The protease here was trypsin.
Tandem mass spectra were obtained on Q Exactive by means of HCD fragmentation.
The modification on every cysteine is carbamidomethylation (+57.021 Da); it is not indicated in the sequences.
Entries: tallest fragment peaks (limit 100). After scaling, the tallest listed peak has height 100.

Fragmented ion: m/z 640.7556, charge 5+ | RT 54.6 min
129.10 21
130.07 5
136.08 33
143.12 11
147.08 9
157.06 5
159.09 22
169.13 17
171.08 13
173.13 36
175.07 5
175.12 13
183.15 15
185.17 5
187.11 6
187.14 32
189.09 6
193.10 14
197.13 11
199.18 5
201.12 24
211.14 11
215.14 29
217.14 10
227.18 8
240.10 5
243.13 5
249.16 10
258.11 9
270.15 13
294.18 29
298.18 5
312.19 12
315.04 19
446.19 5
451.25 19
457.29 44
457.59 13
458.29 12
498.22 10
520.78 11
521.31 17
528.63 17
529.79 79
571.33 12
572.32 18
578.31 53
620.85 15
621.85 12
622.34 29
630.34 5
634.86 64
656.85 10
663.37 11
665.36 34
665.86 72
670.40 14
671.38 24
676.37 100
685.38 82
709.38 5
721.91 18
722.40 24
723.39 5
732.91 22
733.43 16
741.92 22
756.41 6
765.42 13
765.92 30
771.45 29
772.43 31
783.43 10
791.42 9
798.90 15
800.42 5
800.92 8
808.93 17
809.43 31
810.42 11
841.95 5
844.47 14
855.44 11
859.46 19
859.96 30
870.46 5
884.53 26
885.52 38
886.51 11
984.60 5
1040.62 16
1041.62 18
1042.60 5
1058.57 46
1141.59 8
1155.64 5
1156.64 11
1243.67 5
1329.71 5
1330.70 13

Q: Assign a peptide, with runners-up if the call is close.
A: KYRIPADVDPLTITSSLSSDGVLTVNGPRK
Match probability: 0.99

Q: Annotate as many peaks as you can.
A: 129.10 = y1-H2O, 136.08 = imm Y, 147.08 = SS-CO internal, 157.06 = SS-H2O internal, 171.08 = TS-H2O internal, 173.13 = SL-CO internal, 175.07 = SS internal, 183.15 = IP-CO internal, 187.14 = LT-CO internal, 189.09 = TS internal, 197.13 = LT-H2O internal, 201.12 = SL internal, 211.14 = IP internal, 215.14 = LT internal, 294.18 = PLT-H2O internal, 312.19 = PLT internal, 457.29 = y4, 498.22 = PADVD internal, 520.78 = b9-H2O^2, 528.63 = b14^3, 529.79 = b9^2, 571.33 = y5, 578.31 = b10^2, 621.85 = y12^2, 634.86 = b11^2, 656.85 = y13-NH3^2, 665.36 = y13^2, 670.40 = y6, 676.37 = b12-H2O^2, 685.38 = b12^2, 721.91 = y14^2, 732.91 = b13-H2O^2, 741.92 = b13^2, 756.41 = y15-H2O^2, 765.42 = y15^2, 771.45 = y7, 783.43 = b14-H2O^2, 800.42 = y16-NH3^2, 800.92 = y16-NH3^2 iso1, 808.93 = y16^2, 809.43 = y16^2 iso1, 844.47 = b7, 859.46 = y17^2, 859.96 = y17^2 iso1, 870.46 = b16-H2O^2, 884.53 = y8, 1040.62 = y10, 1041.62 = y10 iso1, 1058.57 = b9, 1329.71 = y13

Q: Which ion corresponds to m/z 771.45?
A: m/z: 771.45 | Ion: y7 | Description: the last 7 residues (TVNGPRK), charge 1+

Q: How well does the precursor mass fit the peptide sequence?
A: The calculated value is m/z 640.7522, and the resulting error is +5.2 ppm.

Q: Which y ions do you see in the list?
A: y4, y5, y6, y7, y8, y10, y12, y13, y14, y15, y16 and y17.

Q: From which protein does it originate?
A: Alpha-crystallin B chain (CRYAB, P02511), residues 121 to 150.